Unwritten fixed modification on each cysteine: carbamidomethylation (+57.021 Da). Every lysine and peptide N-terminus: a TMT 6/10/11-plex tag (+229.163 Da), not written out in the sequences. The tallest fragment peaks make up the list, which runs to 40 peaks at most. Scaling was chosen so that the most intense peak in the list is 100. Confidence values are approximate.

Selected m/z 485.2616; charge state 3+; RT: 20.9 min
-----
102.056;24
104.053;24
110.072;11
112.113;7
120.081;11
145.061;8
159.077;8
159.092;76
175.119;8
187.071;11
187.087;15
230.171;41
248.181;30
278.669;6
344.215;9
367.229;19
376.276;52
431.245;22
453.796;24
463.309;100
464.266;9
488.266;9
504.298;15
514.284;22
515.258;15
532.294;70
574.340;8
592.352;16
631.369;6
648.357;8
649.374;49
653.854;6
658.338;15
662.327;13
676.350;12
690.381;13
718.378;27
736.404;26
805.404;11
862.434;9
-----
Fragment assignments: 102.06 is Imm-E, 145.06 is internal SG, 159.08 is internal GE-CO, 159.09 is Imm-W, 187.07 is internal GE, 230.17 is tag ion, 344.22 is b1, 376.28 is y1, 431.25 is b2, 463.31 is y2, 504.30 is a3, 514.28 is b3-H2O, 532.29 is b3, 574.34 is y3-H2O, 592.35 is y3, 631.37 is y4-H2O, 649.37 is y4, 690.38 is a4, 718.38 is b4, 736.40 is y5, 805.40 is b5, 862.43 is b6
Possible peptides: {"NSTWSGESK": "almost certain"}
Chemical formula: C57[13C]8H102N14[15N]2O21; Intensity explained: 72%; Bonds covered: 8 of 8; Order taken from the database: none

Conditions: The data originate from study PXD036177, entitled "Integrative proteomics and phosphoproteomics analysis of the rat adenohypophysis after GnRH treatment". The specimen is from Rattus norvegicus. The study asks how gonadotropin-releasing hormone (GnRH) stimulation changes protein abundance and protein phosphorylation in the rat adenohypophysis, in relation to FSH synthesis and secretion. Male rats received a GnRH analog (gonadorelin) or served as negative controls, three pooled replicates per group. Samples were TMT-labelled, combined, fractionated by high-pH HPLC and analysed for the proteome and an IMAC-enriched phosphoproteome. Sample conditions: material: adenohypophysis; multiplexed conditions: negative control and GnRH (gonadorelin) treated. Digestion was done with trypsin. Acquisition details: instrument Q Exactive HF, fragmentation HCD.